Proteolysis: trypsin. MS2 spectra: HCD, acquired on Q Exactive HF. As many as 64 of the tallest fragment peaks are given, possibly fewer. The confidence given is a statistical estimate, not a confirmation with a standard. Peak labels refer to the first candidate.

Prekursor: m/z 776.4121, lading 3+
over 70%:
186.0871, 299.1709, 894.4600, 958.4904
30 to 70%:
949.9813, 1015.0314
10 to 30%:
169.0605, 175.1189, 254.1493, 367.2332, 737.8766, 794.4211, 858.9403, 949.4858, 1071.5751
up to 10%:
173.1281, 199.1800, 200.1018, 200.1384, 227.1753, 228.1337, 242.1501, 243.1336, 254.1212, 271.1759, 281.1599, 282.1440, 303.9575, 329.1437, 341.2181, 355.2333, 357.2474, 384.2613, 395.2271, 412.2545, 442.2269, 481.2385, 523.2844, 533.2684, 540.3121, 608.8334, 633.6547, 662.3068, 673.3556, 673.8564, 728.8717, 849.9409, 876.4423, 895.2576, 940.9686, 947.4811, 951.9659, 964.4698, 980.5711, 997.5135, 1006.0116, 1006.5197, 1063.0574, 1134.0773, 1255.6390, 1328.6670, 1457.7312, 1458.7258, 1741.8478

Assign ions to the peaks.
169.0605 → b2-NH3
175.1189 → y1
186.0871 → b2
199.1800 → int. LL-CO
200.1018 → int. QA
200.1384 → int. NL-CO
227.1753 → int. LL
228.1337 → int. NL
242.1501 → int. LQ
243.1336 → int. EI
271.1759 → a3
281.1599 → b3-H2O
282.1440 → b3-NH3
299.1709 → b3
329.1437 → int. QAE
341.2181 → int. NLL
355.2333 → int. LLQ
384.2613 → a4
395.2271 → b4-NH3
412.2545 → b4
442.2269 → int. LQAE
523.2844 → b5-NH3
533.2684 → y4
540.3121 → b5
608.8334 → y10(2+)
662.3068 → y5
673.3556 → y11(2+)
673.8564 → y11(2+) iso1
728.8717 → y12-H2O(2+)
737.8766 → y12(2+)
794.4211 → y13(2+)
849.9409 → y14-H2O(2+)
858.9403 → y14(2+)
876.4423 → y7
894.4600 → y15(2+)
947.4811 → y8
949.4858 → y16-H2O(2+)
949.9813 → y16-NH3(2+)
958.4904 → y16(2+)
1006.5197 → y17-NH3(2+)
1015.0314 → y17(2+)
1063.0574 → y18-NH3(2+)
1071.5751 → y18(2+)
1328.6670 → y11-NH3
1457.7312 → y12-NH3
1458.7258 → y12-NH3 iso1

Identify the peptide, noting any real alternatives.
ANLLQAEIEELRATLEQTER
Est. probability: 99%
Also possible: -

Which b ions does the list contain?
b2, b3, b4 and b5.